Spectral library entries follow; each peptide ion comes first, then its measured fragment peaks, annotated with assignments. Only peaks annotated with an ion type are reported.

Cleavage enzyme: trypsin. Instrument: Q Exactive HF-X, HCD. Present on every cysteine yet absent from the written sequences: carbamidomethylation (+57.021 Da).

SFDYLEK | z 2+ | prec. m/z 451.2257
120.083 | 100 immonium F
129.104 | 7 y1-H2O
136.078 | 5 immonium Y
147.115 | 9 y1
207.116 | 49 a2
276.160 | 7 y2
389.245 | 5 y3
552.312 | 6 y4
667.340 | 19 y5
How sure: confident

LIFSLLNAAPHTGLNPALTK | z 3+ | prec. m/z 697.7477
120.083 | 19 immonium F
147.115 | 5 y1
199.183 | 100 a2
201.126 | 4 int SL
227.179 | 47 b2
248.164 | 14 y2
299.176 | 7 int LNA
361.250 | 5 y3
374.251 | 4 b3
443.271 | 7 b4-H2O
461.282 | 7 b4
526.307 | 6 y10²⁺
529.343 | 11 y5
565.824 | 7 y11-H2O²⁺
574.833 | 17 y11²⁺
610.354 | 5 y12²⁺
645.873 | 5 y13²⁺
646.368 | 6 y13²⁺+i
702.893 | 15 y14²⁺
759.436 | 21 y15²⁺
813.493 | 7 y8
815.979 | 7 y16²⁺
859.496 | 13 y17²⁺
914.542 | 9 y9
924.523 | 6 y18-NH3²⁺
1219.699 | 7 y12
1404.775 | 4 y14
How sure: confident

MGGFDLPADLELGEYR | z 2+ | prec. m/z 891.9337
120.083 | 10 immonium F
136.078 | 3 immonium Y
175.122 | 3 y1
189.072 | 5 b2
246.094 | 10 b3
320.128 | 7 int GFD
338.187 | 7 y2
365.169 | 9 a4
377.151 | 13 int GGFD
393.164 | 3 b4
490.181 | 7 b5-H2O
508.193 | 17 b5
524.254 | 7 y4
581.799 | 6 y10²⁺
593.283 | 10 a6
621.278 | 7 b6
637.339 | 7 y5
766.387 | 5 y6
879.470 | 10 y7
994.499 | 5 y8
1065.536 | 7 y9
1162.590 | 100 y10
1275.676 | 9 y11
1390.708 | 8 y12
How sure: confident

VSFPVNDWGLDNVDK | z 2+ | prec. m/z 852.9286
120.083 | 100 immonium F
129.104 | 14 y1-H2O
130.088 | 10 y1-NH3
147.115 | 22 y1
169.136 | 49 int PV-CO
187.111 | 10 b2
197.132 | 25 int PV
201.126 | 12 int LD-CO
229.122 | 8 int LD
262.144 | 15 y2
286.144 | 8 int GLD
311.176 | 10 int PVN
316.171 | 23 b3-H2O
426.205 | 16 int PVND
431.236 | 7 b4
475.259 | 14 y4
590.286 | 10 y5
686.341 | 66 y12²⁺
759.876 | 32 y13²⁺
760.389 | 42 y7
946.476 | 22 y8
1061.510 | 14 y9
1175.548 | 36 y10
1371.673 | 40 y12
How sure: confident